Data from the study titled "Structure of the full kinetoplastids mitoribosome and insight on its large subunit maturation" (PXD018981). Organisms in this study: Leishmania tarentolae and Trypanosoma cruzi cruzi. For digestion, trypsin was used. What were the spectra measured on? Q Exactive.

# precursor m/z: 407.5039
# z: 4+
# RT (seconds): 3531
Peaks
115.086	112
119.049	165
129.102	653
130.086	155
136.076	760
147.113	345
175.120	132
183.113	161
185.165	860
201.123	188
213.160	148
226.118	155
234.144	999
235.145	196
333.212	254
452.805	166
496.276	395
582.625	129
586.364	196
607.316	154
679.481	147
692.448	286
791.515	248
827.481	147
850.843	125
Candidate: LVKKPLPQVQYVSK
Confidence in the match: secure
Alternatives: n/a
PTMs: none
Chemical formula: C77H131N19O19
Error: -0.2 ppm
Share of listed intensity explained: 69%
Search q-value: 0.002
Order not shown by the fragments: L1-V2, K3-L6, P7-Q8, V9-Q10
Identified fragments:
129.10,y1-H2O
130.09,y1-NH3
136.08,immonium Y
147.11,y1
185.17,a2
213.16,b2
226.12,PQ internal
234.14,y2
333.21,y3
452.81,b8²⁺
496.28,y4
679.48,b6